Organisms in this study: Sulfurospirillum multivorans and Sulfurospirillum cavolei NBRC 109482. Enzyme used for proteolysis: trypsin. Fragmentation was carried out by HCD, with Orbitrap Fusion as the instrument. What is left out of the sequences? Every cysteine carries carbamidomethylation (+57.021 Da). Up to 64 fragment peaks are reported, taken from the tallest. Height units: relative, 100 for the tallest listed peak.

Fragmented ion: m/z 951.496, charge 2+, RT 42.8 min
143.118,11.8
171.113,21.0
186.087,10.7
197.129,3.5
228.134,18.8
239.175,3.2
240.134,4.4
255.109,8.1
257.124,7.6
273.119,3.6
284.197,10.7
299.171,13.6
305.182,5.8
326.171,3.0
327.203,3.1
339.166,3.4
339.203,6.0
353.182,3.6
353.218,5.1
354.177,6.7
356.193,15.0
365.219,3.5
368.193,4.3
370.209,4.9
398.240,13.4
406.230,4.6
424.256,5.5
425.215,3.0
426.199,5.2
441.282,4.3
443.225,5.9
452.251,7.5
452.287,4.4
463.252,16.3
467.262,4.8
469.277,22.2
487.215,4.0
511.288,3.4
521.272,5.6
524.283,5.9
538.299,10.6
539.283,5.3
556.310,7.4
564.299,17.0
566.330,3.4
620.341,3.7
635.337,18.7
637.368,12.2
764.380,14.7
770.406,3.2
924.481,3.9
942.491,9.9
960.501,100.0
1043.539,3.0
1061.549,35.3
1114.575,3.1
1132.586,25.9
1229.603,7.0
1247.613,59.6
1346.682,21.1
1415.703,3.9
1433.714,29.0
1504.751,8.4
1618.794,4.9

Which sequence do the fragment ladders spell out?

The precursor appears at m/z 951.496 with charge 2+; its neutral mass is 1900.977 Da.

y series | from C-terminus | start H2O + H+ (19.018):
y 305.182: +286.164 = an unresolved gap
y 406.230: +101.048 = T
y 463.252: +57.022 = G
y 564.299: +101.047 = T
y 635.337: +71.038 = A
y 764.380: +129.043 = E
y 960.501: +196.121 = a gap that fits P + V (order open)
y 1061.549: +101.048 = T
y 1132.586: +71.037 = A
y 1247.613: +115.027 = D
y 1346.682: +99.069 = V
y 1433.714: +87.032 = S
y 1504.751: +71.037 = A
y 1618.794: +114.043 = N
Between the last y ion and the whole peptide (MH+): 283.19 = an unresolved gap

b ions in order from the N-terminus, measured from a proton (1.007):
b2 171.113: +170.106 = a gap that fits A + V, or G + L/I (order open)
b3 284.197: +113.084 = L/I
b4 398.240: +114.043 = N
b5 469.277: +71.037 = A
b6 556.310: +87.033 = S
b8 770.406: +214.096 = a gap that fits D + V (order open)
b10 942.491: +172.085 = a gap that fits A + T (order open)

The steps fix (170.106 Da)LNASVDAT(196.121 Da)EATGT(286.164 Da), where a mass stands for residues that they leave open. I and L are not distinguished.

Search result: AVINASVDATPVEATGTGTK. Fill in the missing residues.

AV weighs 170.106, for the gap of 170.106.
PV weighs 196.121, for the gap of 196.121.
GTK weighs 286.164, for the gap of 286.164.
Calculated mass 1900.974 Da; observed 1900.977 Da.

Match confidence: near certain, 99%
Interpreted peaks: [(143.118, "a2"), (171.113, "b2"), (186.087, "int NA"), (197.129, "int PV"), (228.134, "int IN"), (255.109, "int NAS-18"), (273.119, "int NAS"), (284.197, "b3"), (299.171, "int INA"), (305.182, "y3"), (326.171, "int PVE"), (327.203, "int VIN"), (398.240, "b4"), (406.230, "y4"), (441.282, "a5"), (452.251, "b5-17"), (463.252, "y5"), (469.277, "b5"), (538.299, "b6-18"), (539.283, "b6-17"), (556.310, "b6"), (564.299, "y6"), (635.337, "y7"), (637.368, "b7-18"), (764.380, "y8"), (770.406, "b8"), (924.481, "b10-18"), (942.491, "b10"), (960.501, "y10"), (1043.539, "y11-18"), (1061.549, "y11"), (1114.575, "y12-18"), (1132.586, "y12"), (1229.603, "y13-18"), (1247.613, "y13"), (1346.682, "y14"), (1415.703, "y15-18"), (1433.714, "y15"), (1504.751, "y16"), (1618.794, "y17")]